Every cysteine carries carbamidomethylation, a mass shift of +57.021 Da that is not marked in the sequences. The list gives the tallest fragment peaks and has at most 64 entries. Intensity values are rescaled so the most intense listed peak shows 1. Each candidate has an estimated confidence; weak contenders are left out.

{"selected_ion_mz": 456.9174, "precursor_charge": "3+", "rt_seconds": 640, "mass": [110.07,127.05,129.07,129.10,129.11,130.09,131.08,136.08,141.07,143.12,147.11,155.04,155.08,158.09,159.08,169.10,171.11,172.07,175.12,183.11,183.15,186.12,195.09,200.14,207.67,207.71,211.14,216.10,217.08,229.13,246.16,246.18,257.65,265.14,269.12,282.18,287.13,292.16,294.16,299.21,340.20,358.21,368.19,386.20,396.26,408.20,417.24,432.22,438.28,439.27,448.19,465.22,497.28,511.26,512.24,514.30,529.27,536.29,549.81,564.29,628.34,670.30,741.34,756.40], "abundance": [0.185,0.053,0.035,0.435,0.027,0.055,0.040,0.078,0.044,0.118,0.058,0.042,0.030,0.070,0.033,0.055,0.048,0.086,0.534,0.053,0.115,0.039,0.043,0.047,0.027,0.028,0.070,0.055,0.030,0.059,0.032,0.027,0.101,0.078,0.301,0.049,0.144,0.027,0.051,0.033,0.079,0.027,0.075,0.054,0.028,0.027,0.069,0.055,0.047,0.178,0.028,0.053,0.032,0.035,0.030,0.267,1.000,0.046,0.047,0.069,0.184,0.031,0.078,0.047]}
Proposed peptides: {"GNVHGVYKPGNVK": "99%"}
PTMs: none | Elemental formula: C61H97N19O17 | Explained intensity: 35% | Bond coverage: 9 of 12 | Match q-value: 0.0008 | Neutral mass: 1367.730 Da | Residues whose order the peaks leave open: G1-N2, Y7-K8, G10-N11
Annotation: 147.11: y1; 246.18: y2; 417.24: y4; 514.30: y5; 257.65: y5(2+); 549.81: y10(2+); 172.07: b2; 408.20: b4; 465.22: b5; 564.29: b6; 129.10: y1-H2O; 130.09: y1-NH3; 155.04: b2-NH3; 448.19: b5-NH3; 536.29: a6; 269.12: int PGN; 294.16: int VHG; 368.19: int PGNV; 110.07: imm. H; 136.08: imm. Y

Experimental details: The proteins had been digested by trypsin. Acquisition: HCD on Q Exactive.